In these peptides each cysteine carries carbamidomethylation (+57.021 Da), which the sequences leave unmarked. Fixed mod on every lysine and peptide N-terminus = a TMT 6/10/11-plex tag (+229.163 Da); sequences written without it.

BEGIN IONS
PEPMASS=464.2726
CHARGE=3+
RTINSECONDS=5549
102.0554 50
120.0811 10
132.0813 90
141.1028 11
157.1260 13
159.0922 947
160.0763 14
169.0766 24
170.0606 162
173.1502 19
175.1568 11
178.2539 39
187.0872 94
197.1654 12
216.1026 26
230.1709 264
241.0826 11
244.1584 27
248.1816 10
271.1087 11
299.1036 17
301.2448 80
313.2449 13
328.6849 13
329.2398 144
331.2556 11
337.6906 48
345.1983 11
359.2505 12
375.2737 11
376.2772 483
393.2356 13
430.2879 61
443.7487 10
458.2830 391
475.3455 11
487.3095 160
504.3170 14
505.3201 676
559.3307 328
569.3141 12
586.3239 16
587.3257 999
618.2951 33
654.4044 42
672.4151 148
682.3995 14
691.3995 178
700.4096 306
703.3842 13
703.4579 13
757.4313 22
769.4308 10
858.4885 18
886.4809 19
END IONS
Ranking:
#1 VEELWEK (confident, 99%)
Formula: C59[13C]8H105N11[15N]2O18; Calculated mass: 1389.7910 Da; Backbone bonds with an ion: 6 of 6; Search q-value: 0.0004; Organism: Desulfitobacterium hafniense; Order taken from the database: none
What each peak is: 102.0554 imm. E, 159.0922 imm. W, 230.1709 tag ion, 244.1584 y2-H2O^2, 301.2448 a1, 329.2398 b1, 337.6906 y3-NH3^2, 359.2505 y1-NH3, 376.2772 y1, 430.2879 a2, 458.2830 b2, 487.3095 y2-H2O, 505.3201 y2, 559.3307 a3, 569.3141 b3-H2O, 587.3257 b3, 672.4151 a4, 682.3995 b4-H2O, 691.3995 y3, 700.4096 b4

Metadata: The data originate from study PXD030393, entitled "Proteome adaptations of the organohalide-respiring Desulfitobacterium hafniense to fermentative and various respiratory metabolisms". The biological source of the sample is Desulfitobacterium hafniense DCB-2. Conditions of this sample: strain: DCB-2; material: cells; extract: OFF-Gel peptide fraction; fraction: 01. Proteolytic enzyme: trypsin. The fragmentation method was HCD, and the measurements were made on Orbitrap Fusion Lumos.